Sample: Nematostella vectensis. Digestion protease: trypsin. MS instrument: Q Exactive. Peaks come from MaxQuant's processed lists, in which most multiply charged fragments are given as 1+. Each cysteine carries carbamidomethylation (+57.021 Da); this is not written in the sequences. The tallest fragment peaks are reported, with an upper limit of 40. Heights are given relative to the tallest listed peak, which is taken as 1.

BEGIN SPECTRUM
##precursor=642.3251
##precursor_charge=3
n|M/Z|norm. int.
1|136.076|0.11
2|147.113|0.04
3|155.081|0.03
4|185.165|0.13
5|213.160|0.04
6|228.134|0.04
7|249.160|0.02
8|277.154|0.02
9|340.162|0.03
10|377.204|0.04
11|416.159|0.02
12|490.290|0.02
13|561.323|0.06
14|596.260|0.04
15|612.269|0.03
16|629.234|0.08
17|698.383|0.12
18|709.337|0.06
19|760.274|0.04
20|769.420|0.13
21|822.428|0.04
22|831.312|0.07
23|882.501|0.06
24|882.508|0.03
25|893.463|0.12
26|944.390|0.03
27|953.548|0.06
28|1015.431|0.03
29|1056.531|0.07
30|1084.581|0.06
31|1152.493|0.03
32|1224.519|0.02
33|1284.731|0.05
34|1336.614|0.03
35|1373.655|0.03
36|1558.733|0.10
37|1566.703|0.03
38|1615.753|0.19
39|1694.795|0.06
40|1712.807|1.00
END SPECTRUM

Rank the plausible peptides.
LVPGGGACEMALAHALTEK
Estimated probability: 99%

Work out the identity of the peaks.
147.113 y1, 155.081 internal PG, 185.165 a2, 213.160 b2, 340.162 internal PGGGA, 377.204 y3, 490.290 y4, 561.323 y5, 698.383 y6, 709.337 b15-H2O^2, 769.420 y7, 882.508 y8, 953.548 y9, 1084.581 y10, 1373.655 y12, 1558.733 y15, 1615.753 y16, 1694.795 y17-H2O, 1712.807 y17

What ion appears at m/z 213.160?
m/z 213.160 is b2: the first 2 residues (LV), charge 1+.